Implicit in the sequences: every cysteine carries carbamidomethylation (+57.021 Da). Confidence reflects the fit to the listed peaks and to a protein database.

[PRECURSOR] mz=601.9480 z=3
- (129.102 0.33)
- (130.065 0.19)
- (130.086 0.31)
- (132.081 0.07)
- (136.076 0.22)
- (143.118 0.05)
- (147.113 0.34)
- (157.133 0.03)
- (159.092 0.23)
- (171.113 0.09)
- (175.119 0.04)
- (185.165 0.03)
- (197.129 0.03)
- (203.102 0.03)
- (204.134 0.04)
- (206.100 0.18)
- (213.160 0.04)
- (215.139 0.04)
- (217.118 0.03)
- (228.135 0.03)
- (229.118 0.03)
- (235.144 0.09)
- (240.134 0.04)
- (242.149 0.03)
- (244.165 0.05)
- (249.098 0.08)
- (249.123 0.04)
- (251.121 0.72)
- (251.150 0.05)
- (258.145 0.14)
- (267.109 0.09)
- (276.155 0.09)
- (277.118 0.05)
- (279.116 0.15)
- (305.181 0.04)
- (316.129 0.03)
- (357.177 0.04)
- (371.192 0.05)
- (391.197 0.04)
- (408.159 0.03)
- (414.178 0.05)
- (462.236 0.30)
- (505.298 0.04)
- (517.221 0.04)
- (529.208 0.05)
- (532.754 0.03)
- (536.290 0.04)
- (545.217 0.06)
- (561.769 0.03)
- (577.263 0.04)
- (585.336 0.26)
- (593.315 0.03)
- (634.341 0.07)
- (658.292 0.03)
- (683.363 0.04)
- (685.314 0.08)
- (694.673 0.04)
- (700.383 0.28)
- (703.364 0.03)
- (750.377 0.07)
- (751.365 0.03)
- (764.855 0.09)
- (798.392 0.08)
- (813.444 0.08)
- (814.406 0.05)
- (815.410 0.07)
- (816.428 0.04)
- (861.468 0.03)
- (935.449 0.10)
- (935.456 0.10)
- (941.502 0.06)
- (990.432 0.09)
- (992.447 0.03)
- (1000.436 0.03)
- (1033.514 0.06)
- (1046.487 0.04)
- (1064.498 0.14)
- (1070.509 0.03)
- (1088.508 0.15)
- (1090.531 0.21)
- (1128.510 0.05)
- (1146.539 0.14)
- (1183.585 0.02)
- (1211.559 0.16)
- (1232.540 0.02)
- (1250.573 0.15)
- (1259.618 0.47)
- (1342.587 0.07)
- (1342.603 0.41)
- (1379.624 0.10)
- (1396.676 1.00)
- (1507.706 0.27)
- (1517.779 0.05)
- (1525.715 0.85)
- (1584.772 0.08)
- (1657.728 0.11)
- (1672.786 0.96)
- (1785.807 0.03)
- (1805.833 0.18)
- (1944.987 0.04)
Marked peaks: 147.113 [y1 +K] | 276.155 [y2 +E] | 462.236 [y3 +W] | 577.263 [y4 +D] | 990.432 [y8] | 1146.539 [y9 +R] | 1259.618 [y10 +I] | 1396.676 [y11 +H] | 1525.715 [y12 +E] | 1672.786 [y13 +F] | 279.116 [b2 +MF] | 408.159 [b3 +E] | 545.217 [b4 +H] | 658.292 [b5 +I] | 814.406 [b6 +R] | 1128.510 [b9 +PGC] | 1342.603 [b11 +VD] | 764.855 [b12(2+) +W] | 1657.728 [b13 +E] | 129.102 [y1-H2O] | 130.086 [y1-NH3] | 258.145 [y2-H2O] | 1507.706 [y12-H2O] | 251.121 [a2] | 517.221 [a4] | 249.098 [int. EH-H2O] | 249.123 [int. FE-CO] | 251.150 [int. HI] | 267.109 [int. EH] | 277.118 [int. FE] | 316.129 [int. WE] | 414.178 [int. FEH] | 529.208 [int. PGCVD] | 536.290 [int. EHIR] | 159.092 [immonium W]
Putative IDs:
1. MFEHIRPGCVDWEK (99%)
Mods: only the fixed ones | Residues the ladder does not order: P7-C9

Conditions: Sample origin: Nematostella vectensis. Protein cleavage by trypsin. Spectrometer: Q Exactive. Peaks come from MaxQuant's processed lists, in which most multiply charged fragments are given as 1+.